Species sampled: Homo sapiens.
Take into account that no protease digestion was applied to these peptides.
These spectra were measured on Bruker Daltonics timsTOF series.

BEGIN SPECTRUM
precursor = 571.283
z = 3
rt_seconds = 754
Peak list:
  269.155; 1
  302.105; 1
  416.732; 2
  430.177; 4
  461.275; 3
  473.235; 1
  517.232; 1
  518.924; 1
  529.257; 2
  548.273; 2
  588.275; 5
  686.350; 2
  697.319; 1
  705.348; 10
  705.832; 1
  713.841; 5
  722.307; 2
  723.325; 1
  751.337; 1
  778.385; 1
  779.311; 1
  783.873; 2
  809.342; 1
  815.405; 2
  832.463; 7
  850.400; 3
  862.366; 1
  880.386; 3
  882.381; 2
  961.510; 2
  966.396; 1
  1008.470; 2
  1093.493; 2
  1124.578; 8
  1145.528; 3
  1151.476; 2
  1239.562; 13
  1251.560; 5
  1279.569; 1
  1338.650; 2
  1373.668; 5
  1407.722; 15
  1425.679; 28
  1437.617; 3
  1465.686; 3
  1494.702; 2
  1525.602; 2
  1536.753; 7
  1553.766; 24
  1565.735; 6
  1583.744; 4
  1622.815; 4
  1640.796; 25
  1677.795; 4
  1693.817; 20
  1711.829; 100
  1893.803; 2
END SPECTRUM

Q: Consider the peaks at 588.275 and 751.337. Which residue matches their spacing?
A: That is a gap of 163.062, so it matches tyrosine (Y) (residue mass 163.063).

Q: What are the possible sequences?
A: ASKWDYEKNEWKK (0.99)

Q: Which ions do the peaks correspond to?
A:
269.155 → b3-H2O
416.732 → y6++
461.275 → y3
473.235 → b4
517.232 → int(SKWD)
588.275 → b5
686.350 → y5-H2O
751.337 → b6
832.463 → y6
862.366 → b7-H2O
880.386 → b7
961.510 → y7
1008.470 → b8
1124.578 → y8
1239.562 → y9
1251.560 → b10
1425.679 → y10
1437.617 → b11
1536.753 → y11-NH3
1553.766 → y11
1565.735 → b12
1622.815 → y12-H2O
1640.796 → y12
1711.829 → precursor

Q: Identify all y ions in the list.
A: y3, y6, y7, y8, y9, y10, y11 and y12.

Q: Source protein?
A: Cytochrome c oxidase subunit 4 isoform 1, mitochondrial (COX4I1, P13073), residues 157 to 169.